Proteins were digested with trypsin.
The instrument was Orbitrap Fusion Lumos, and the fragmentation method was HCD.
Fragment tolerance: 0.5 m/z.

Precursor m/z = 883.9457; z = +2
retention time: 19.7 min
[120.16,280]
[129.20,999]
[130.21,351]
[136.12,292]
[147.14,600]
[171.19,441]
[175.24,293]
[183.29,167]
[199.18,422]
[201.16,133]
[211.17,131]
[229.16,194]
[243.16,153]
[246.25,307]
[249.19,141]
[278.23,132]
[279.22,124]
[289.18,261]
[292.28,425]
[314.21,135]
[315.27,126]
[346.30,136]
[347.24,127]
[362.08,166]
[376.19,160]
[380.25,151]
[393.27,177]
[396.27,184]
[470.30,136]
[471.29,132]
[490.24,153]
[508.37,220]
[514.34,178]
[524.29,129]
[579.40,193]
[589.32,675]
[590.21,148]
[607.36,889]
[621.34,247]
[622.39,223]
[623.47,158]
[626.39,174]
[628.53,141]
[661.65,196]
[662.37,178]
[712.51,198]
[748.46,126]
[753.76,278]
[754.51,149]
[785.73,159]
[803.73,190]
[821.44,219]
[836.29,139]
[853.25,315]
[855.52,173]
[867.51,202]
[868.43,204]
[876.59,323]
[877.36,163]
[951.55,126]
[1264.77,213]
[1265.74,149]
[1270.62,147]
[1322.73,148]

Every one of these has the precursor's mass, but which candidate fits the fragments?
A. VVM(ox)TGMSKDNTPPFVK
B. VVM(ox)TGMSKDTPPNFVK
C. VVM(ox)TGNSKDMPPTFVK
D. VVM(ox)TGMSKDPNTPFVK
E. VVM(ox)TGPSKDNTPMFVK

Chosen: E (VVM(ox)TGPSKDNTPMFVK).

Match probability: 0.99
Ions assigned: y1 at 147.14 | y2 at 246.25 | y3 at 393.27 | y4 at 524.29 | y5 at 621.34 | y7 at 836.29 | y8 at 951.55 | b2 at 199.18 | b3 at 346.30 | y1-H2O at 129.20 | y2-NH3 at 229.16 | y3-NH3 at 376.19 | a2 at 171.19 | immonium F at 120.16